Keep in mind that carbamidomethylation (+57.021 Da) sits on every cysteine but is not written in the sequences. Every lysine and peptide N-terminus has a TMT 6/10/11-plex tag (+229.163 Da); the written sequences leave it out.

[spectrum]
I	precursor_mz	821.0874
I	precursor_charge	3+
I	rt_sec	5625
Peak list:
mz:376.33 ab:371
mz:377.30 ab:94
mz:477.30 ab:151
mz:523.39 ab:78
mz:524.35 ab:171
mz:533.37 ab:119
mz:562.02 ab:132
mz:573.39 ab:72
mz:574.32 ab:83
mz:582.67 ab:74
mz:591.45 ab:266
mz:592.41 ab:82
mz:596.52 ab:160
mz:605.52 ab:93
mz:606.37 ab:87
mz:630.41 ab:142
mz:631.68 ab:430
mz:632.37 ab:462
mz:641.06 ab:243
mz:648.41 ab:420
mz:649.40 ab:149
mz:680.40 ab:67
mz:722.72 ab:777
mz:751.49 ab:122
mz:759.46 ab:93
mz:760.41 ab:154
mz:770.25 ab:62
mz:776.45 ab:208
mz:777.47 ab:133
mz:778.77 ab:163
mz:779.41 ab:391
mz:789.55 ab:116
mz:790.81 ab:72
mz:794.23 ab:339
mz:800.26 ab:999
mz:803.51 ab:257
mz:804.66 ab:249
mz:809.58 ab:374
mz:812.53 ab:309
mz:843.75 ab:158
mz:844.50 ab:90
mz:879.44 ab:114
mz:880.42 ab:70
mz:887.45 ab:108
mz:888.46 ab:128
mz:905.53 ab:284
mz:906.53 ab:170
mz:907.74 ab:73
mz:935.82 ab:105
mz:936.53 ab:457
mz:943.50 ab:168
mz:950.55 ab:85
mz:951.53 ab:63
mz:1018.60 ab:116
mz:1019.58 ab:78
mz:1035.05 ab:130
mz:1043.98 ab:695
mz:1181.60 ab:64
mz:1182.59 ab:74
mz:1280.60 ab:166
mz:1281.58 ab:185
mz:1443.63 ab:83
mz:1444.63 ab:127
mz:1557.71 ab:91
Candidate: M[+15.9949]GVFAQADGSAYIEQGNTK, secure, 99%
PTMs: oxidation on M1 | Precursor mass error: +1.7 ppm | Explained intensity: 51% | From protein: Exosome complex component RRP41 (EXOSC4, Q9NPD3) | Protein's organism: Homo sapiens | Observed mass: 2460.240 Da | Residues the ladder does not order: M1-V3, D8-G9
Ion assignments:
376.33 y1
477.30 y2
533.37 b3
562.02 b9(2+)
573.39 y3-H2O
574.32 y3-NH3
591.45 y3
592.41 y3+i
596.52 b10-H2O(2+)
605.52 b10(2+)
630.41 y4-H2O
641.06 b11(2+)
648.41 y4
649.40 y4+i
680.40 b4
722.72 b12(2+)
751.49 b5
759.46 y5-NH3
776.45 y5
777.47 y5+i
778.77 b13(2+)
843.75 b14(2+)
879.44 b6
880.42 b6+i
887.45 y6-H2O
888.46 y6-NH3
905.53 y6
906.53 y6+i
950.55 b7
951.53 b7+i
1018.60 y7
1019.58 y7+i
1043.98 b18(2+)
1181.60 y8
1280.60 b11
1443.63 b12

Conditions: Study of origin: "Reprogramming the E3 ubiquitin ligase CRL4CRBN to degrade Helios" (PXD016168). The sample was obtained from Homo sapiens. Recorded for this sample: run type: fraction series; strain: Jurkat; material: cells; health: T-cell acute lymphoblastic leukemia cell line; time: 4 hours; tmt channels: vehicle (DMSO) x3, ALV1 1 µM, ALV2 1 µM; fraction: 5. Proteolysis was carried out with trypsin. Setup: Orbitrap Fusion Lumos, CID. The fragment scans are low resolution (about ±0.5 m/z).